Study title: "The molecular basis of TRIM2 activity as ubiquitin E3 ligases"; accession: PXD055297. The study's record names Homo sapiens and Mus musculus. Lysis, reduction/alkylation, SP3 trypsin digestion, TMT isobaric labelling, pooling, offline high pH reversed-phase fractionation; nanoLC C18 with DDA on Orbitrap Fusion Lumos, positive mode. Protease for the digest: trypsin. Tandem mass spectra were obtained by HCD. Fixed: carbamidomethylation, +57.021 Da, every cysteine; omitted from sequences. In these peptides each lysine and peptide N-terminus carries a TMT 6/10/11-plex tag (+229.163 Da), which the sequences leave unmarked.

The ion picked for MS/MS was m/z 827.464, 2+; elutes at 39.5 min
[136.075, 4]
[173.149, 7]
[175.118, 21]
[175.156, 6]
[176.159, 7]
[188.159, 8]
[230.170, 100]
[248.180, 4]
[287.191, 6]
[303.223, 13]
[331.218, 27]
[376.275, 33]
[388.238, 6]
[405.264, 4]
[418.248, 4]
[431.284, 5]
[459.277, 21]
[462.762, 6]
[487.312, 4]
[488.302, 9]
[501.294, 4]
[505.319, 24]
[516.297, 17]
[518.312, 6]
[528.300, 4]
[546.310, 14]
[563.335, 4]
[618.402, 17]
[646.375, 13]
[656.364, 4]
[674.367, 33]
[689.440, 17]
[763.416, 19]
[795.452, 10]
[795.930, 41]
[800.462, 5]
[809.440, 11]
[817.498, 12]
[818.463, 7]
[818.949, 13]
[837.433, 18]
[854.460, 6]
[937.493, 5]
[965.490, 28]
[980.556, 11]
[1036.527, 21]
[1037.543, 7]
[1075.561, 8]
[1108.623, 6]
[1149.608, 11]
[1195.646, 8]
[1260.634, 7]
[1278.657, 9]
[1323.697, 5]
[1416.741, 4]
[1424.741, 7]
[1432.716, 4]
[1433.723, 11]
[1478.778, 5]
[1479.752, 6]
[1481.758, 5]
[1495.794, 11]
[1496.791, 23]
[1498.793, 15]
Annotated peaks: 136.075 [immonium Y], 230.170 [intact tag], 303.223 [a1], 331.218 [b1], 376.275 [y1], 431.284 [a2], 459.277 [b2], 487.312 [y2-H2O], 505.319 [y2], 518.312 [a3], 528.300 [b3-H2O], 546.310 [b3], 618.402 [y3], 646.375 [a4], 674.367 [b4], 689.440 [y4], 809.440 [a5], 817.498 [y5], 818.463 [precursor-H2O²⁺], 818.949 [precursor-NH3²⁺], 837.433 [b5], 937.493 [a6], 965.490 [b6], 980.556 [y6], 1036.527 [b7], 1108.623 [y7], 1149.608 [b8], 1195.646 [y8], 1260.634 [b9-H2O], 1278.657 [b9]
Proposed peptide: TQSQYQALEK
Estimated confidence: 99%
Modifications: only the fixed ones | Monoisotopic mass: 1652.9139 Da | Cleavages seen: 9 of 9 | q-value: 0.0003 | Measured neutral mass: 1652.913 Da | Peptide ends: one end was not made by the enzyme